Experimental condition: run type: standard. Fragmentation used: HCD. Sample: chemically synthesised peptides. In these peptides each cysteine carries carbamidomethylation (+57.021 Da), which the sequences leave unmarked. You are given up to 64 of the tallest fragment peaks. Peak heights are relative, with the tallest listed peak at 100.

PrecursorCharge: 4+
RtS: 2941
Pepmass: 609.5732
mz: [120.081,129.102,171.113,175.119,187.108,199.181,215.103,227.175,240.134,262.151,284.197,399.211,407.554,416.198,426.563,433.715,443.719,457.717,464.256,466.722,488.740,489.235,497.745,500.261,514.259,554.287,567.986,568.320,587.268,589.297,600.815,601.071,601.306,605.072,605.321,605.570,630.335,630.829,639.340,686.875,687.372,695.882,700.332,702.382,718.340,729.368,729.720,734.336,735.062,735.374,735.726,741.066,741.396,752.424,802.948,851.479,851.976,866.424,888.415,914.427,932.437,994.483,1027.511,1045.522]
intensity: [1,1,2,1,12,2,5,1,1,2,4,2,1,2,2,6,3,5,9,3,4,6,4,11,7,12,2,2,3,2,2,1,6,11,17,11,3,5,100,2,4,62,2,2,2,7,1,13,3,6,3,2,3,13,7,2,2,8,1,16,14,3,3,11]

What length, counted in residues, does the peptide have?
Peptide length = 21 residues.

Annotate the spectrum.
639.340 [y11++], 695.882 [y12++], 605.321 [precursor-NH3++++], 914.427 [b8-H2O+], 932.437 [b8+], 752.424 [y13++], 734.336 [b6+], 554.287 [y9++], 187.108 [a2+], 500.261 [y4+], 605.570 [precursor-NH3++++ iso1], 1045.522 [b9+], 605.072 [precursor-H2O++++], 464.256 [y12+++], 866.424 [y7+], 729.368 [y6+], 802.948 [y14++], 514.259 [b9-H2O++], 601.306 [y5+], 489.235 [y8-NH3++], 433.715 [y7++], 630.829 [y11-NH3++], 215.103 [b2+], 457.717 [b8-H2O++], 497.745 [y8++], 687.372 [y12-NH3++], 284.197 [internal-ILG], 488.740 [y8-H2O++], 630.335 [y11-H2O++], 466.722 [b8++], 994.483 [y8+], 1027.511 [b9-H2O+], 587.268 [b5+], 741.396 [y19+++ iso1], 686.875 [y12-H2O++], 851.976 [y15++ iso1], 199.181 [internal-IL-CO], 568.320 [y15+++ iso1], 399.211 [y3+], 262.151 [y2+], 851.479 [y15++], 416.198 [b7++], 426.563 [y11+++], 741.066 [y19+++], 567.986 [y15+++], 171.113 [internal-LG], 227.175 [internal-IL], 120.081 [F immonium], 175.119 [y1+], 407.554 [y10+++]

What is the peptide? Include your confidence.
DVEKDFPTILGLLQHQTTHSR
Probability correct: 99%

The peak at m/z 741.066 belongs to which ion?
m/z 741.066 corresponds to y19+++, i.e. the last 19 residues (EKDFPTILGLLQHQTTHSR), charge 3+.

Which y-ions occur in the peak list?
y1, y2, y3, y4, y5, y6, y7, y8, y9, y10, y11, y12, y13, y14, y15 and y19.